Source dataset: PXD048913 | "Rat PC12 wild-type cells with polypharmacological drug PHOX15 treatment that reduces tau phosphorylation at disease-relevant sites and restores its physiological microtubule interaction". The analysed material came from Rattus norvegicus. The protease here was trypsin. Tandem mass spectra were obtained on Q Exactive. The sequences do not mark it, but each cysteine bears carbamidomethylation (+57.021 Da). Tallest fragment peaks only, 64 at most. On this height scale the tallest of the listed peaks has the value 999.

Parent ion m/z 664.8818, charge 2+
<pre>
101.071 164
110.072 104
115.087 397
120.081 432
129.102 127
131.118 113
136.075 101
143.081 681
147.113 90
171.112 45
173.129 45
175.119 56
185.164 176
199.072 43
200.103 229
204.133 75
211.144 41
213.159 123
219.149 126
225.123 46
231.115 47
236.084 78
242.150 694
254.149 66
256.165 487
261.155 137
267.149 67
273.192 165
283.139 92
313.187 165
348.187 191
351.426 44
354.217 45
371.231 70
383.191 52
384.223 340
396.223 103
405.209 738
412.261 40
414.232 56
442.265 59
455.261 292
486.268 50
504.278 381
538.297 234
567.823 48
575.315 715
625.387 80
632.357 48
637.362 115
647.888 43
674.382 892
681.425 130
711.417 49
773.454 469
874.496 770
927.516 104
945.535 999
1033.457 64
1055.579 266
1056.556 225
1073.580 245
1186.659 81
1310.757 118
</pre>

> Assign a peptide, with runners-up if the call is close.
[+43.0058]-VLQATVVAVGSGGK
Confidence: probable

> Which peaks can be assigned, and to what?
imm Q	101.07
a1	115.09
y1-H2O	129.10
b1	143.08
y1	147.11
int. VA	171.11
int. QA	200.10
y2	204.13
int. LQ	242.15
b2	256.17
y3	261.16
int. LQA	313.19
y4	348.19
int. ATVV	371.23
b3	384.22
y5	405.21
int. LQAT	414.23
b4	455.26
y6-H2O	486.27
y6	504.28
b5-H2O	538.30
y7	575.32
b6-H2O	637.36
y8	674.38
y9	773.45
y10	874.50
y11-H2O	927.52
y11	945.54
y12-H2O	1055.58
y12-NH3	1056.56

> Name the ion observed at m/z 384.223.
Assignment for m/z 384.223: b3, i.e. the first 3 residues (VLQ), charge 1+.

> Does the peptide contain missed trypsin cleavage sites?
None.

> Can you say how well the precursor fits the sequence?
Theory gives m/z 664.8803; the error is then +2.3 ppm.